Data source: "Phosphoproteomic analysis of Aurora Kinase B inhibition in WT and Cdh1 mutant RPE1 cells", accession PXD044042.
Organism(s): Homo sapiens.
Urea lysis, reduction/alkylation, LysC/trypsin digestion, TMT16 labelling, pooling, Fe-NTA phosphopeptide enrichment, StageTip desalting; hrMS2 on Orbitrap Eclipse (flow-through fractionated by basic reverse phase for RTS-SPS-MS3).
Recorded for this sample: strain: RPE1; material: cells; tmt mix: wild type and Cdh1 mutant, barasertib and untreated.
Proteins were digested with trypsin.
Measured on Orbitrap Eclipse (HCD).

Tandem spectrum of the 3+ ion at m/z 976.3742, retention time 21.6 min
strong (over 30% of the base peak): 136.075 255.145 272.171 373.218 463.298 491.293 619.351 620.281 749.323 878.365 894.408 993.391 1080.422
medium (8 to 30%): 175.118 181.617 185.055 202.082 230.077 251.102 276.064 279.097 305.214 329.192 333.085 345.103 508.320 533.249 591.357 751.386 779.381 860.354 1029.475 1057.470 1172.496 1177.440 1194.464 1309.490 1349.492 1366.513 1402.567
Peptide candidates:
#1 [TMTpro]-WQC[Carbamidomethyl]DYDNDC[Carbamidomethyl]GDNSDEESC[Carbamidomethyl]TPR - almost certain
PTMs: a TMTpro tag on the N-terminus, carbamidomethylation on C3, carbamidomethylation on C9 and carbamidomethylation on C18 | Chemical formula: C109[13C]7H168N32[15N]2O49S3 | Calculated monoisotopic mass: 2926.1037 Da | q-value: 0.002 | Species: Homo sapiens | Measured neutral mass: 2926.101 Da | Order not shown by the fragments: N7-C9
Identified fragments: [(175.118, "y1"), (272.171, "y2"), (373.218, "y3"), (533.249, "y4"), (620.281, "y5"), (749.323, "y6"), (878.365, "y7"), (993.391, "y8"), (1080.422, "y9"), (1194.464, "y10"), (1309.490, "y11"), (1366.513, "y12"), (491.293, "b1"), (619.351, "b2"), (779.381, "b3"), (894.408, "b4"), (1057.470, "b5"), (1172.496, "b6"), (255.145, "y2-17"), (860.354, "y7-18"), (1177.440, "y10-17"), (1349.492, "y12-17"), (463.298, "a1"), (591.357, "a2"), (751.386, "a3"), (1029.475, "a5"), (202.082, "internal NS"), (230.077, "internal DN"), (251.102, "internal DY-28"), (276.064, "internal C[Carbamidomethyl]D"), (279.097, "internal DY"), (333.085, "internal DC[Carbamidomethyl]G"), (345.103, "internal DND"), (136.075, "Imm-Y"), (305.214, "cleaved tag")]